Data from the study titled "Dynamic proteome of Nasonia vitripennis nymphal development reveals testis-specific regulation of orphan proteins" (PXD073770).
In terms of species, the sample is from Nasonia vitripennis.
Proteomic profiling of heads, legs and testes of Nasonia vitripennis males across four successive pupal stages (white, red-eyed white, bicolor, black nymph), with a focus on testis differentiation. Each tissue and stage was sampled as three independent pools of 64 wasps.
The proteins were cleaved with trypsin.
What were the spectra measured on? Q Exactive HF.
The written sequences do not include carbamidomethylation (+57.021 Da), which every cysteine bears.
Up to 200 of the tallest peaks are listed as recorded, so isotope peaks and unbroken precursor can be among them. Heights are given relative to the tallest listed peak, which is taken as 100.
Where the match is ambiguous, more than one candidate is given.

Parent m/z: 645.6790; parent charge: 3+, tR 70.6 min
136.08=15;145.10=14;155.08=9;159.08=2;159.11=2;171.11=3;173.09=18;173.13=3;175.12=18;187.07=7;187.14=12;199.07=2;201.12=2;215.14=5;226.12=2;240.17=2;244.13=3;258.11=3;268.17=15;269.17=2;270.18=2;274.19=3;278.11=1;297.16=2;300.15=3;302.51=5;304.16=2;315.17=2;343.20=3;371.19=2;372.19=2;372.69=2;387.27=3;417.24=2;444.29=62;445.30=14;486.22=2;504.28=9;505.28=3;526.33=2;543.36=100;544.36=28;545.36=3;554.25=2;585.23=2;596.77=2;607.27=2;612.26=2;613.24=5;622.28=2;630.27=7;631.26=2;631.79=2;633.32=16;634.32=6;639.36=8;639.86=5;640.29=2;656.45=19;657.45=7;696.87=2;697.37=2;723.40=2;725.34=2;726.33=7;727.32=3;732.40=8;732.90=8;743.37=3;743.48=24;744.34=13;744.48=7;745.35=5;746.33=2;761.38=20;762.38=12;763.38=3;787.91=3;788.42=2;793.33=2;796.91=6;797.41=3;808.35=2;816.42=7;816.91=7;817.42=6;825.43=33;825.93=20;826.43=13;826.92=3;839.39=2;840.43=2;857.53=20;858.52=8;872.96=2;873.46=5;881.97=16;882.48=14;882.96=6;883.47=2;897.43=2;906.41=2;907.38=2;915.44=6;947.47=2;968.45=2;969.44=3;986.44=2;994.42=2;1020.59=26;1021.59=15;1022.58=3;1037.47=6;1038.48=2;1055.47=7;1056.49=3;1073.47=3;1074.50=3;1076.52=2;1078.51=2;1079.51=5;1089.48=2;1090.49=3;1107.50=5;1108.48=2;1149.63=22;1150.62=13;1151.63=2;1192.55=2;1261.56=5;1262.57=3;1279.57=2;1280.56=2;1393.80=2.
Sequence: ATLGEADKEYNSIVGLVR
Chance of being right: 0.99
Mods: none
Chemical formula: C84H139N23O29
Bonds covered: 16 of 17
Residues the ladder does not order: A1-T2
Interpreted peaks:
- y5, 543.36
- y4, 444.29
- y15^2, 825.43
- y5 M+1, 544.36
- y9, 1020.59
- y7, 743.48
- y10, 1149.63
- y8, 857.53
- y15^2 M+1, 825.93
- y6, 656.45
- y1, 175.12
- b2, 173.09
- y16^2, 881.97
- b3-H2O, 268.17
- imm. Y, 136.08
- y9 M+1, 1021.59
- a2, 145.10
- y4 M+1, 445.30
- y16^2 M+1, 882.48
- y15^2 M+2, 826.43
- y10 M+1, 1150.62
- int(TL-CO), 187.14
- b2-H2O, 155.08
- y11^2, 639.36
- y13^2, 732.40
- y13^2 M+1, 732.90
- y7 M+1, 744.48
- y15-H2O^2 M+1, 816.91
- int(GE), 187.07
- y15-H2O^2, 816.42
- y6 M+1, 657.45
- b9, 915.44
- y14^2, 796.91
- b12-H2O, 1261.56
- y16-NH3^2, 873.46
- y11^2 M+1, 639.86
- int(TL), 215.14
- int(LG), 171.11
- y3, 387.27
- b4, 343.20
- int(DK), 244.13
- int(GEA), 258.11
- y2, 274.19
- int(LGE), 300.15
- y5 M+2, 545.36
- b12-H2O M+1, 1262.57
- y15^2 M+3, 826.92
- y14^2 M+1, 797.41
- int(SI-CO), 173.13
- y14-H2O^2, 787.91
- int(ADK), 315.17
- int(IVG), 270.18
- y12^2 M+1, 697.37
- b10, 1078.51
- b12^2, 640.29
- b12, 1279.57
- y10 M+2, 1151.63
- int(LGEA), 371.19
- b9-H2O, 897.43
- b11, 1192.55
- int(GE-CO), 159.08
- y12^2, 696.87
- y13-H2O^2, 723.40
- b3-H2O M+1, 269.17
- y14-H2O^2 M+1, 788.42
- int(SI), 201.12
- y5-NH3, 526.33
- b12-NH3^2, 631.79
- b11^2, 596.77
- y16-H2O^2, 872.96
- int(YN), 278.11